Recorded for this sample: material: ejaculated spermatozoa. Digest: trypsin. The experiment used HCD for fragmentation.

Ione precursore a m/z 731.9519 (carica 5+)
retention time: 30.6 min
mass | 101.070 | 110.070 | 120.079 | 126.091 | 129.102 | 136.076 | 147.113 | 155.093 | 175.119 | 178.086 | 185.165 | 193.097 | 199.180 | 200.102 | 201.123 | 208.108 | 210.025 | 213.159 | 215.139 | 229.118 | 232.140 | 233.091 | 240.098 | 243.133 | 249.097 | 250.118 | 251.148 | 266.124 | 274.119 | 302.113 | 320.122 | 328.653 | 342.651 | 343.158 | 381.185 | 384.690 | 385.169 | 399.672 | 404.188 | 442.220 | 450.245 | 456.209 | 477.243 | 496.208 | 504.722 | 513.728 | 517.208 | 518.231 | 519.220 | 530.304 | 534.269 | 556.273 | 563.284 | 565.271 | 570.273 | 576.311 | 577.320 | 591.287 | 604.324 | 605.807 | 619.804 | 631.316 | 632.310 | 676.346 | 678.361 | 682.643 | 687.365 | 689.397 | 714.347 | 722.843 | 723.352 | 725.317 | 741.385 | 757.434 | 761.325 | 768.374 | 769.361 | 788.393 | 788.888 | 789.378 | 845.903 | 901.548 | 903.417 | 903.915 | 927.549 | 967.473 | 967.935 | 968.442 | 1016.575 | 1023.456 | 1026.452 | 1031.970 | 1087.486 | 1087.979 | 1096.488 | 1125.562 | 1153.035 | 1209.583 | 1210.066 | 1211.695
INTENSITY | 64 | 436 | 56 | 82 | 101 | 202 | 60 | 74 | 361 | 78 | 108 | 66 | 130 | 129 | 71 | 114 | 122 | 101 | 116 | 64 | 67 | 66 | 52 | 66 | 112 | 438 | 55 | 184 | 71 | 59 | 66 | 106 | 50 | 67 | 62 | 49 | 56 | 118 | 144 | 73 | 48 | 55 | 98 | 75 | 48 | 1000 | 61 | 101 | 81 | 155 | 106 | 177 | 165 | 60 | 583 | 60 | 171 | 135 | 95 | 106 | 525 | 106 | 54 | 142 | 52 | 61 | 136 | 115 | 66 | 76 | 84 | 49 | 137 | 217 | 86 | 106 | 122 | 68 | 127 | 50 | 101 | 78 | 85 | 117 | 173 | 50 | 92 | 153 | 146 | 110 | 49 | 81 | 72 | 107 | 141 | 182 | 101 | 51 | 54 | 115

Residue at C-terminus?
Arginine (R)

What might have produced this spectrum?
HQHGSHGGLDIVIIEQEDDSDRHLAQHLNNDR
Assignment confidence: high

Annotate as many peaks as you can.
101.07 immonium Q
110.07 immonium H
175.12 y1
185.17 internal-IV-28
200.10 internal-AQ
201.12 internal-LD-28
213.16 internal-IV
215.14 internal-IE-28
229.12 internal-LD
243.13 internal-IE
249.10 b2-17
251.15 internal-HL
266.12 b2
274.12 b5^2+
342.65 b6^2+
343.16 internal-GGLD
384.69 y6^2+
385.17 b3-18
399.67 b8^2+
404.19 y3
450.25 internal-HLAQ
456.21 b9^2+
504.72 b10-18^2+
513.73 b10^2+
518.23 y4
570.27 b11^2+
619.80 b12^2+
631.32 y5
676.35 b13^2+
678.36 y11-18^2+
687.37 y11^2+
768.37 y6
788.39 y13^2+
788.89 b15-17^2+
845.90 y14^2+
903.42 y15^2+
903.92 y15^2+ iso1
967.47 y8
967.94 y16^2+
968.44 y16^2+ iso1
1023.46 y17-17^2+
1026.45 b10
1031.97 y17^2+
1087.49 y18-18^2+
1087.98 y18-17^2+
1096.49 y18^2+
1153.04 y19^2+
1209.58 y20^2+

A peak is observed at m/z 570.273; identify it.
m/z 570.273 is due to b11^2+, that is, the first 11 residues (HQHGSHGGLDI), charge 2+.

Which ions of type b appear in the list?
b2, b5, b6, b8, b9, b10, b11, b12 and b13.

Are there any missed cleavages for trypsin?
It contains 1, located after R22.